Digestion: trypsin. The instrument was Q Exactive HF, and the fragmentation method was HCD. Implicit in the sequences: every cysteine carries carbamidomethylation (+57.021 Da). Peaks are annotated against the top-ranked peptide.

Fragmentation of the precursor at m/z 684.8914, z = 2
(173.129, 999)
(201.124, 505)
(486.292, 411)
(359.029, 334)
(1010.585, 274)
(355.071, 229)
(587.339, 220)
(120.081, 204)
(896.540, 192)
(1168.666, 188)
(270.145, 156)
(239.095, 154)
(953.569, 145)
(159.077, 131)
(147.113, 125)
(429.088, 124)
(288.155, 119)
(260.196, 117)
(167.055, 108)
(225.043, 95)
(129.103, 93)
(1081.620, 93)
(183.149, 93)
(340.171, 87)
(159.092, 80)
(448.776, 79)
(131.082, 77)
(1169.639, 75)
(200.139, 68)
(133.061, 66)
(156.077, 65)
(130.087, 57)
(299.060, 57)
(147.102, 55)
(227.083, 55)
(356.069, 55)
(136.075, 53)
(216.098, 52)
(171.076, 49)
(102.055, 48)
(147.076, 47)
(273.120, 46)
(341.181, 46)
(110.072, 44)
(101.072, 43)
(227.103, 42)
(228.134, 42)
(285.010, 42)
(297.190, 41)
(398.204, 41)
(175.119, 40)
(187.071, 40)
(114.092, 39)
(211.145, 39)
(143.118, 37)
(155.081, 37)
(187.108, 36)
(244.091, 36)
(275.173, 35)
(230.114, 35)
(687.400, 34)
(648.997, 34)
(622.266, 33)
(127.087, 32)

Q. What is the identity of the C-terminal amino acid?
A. K, lysine.

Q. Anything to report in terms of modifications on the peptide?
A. No, nothing to report.

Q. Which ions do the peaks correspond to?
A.
- 147.113: y1
- 260.196: y2
- 486.292: y4
- 587.339: y5
- 896.540: y8
- 448.776: y8 2+
- 953.569: y9
- 1010.585: y10
- 1081.620: y11
- 1168.666: y12
- 201.124: b2
- 288.155: b3
- 129.103: y1-H2O
- 130.087: y1-NH3
- 270.145: b3-H2O
- 341.181: b4-H2O
- 398.204: b5-H2O
- 173.129: a2
- 127.087: internal GP-CO
- 131.082: internal SA-CO
- 155.081: internal GP
- 159.077: internal SA
- 183.149: internal PI-CO
- 211.145: internal PI
- 216.098: internal SAG
- 227.103: internal PE
- 273.120: internal SAGG
- 102.055: imm. E

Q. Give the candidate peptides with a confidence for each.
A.
#1 SLSAGGPIVTPELK (99%)

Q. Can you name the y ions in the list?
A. y1, y2, y4, y5, y8, y9, y10, y11 and y12.

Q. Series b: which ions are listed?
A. b2 and b3.

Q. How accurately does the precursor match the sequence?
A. The theoretical m/z is 684.8903, which gives an error of +1.6 ppm.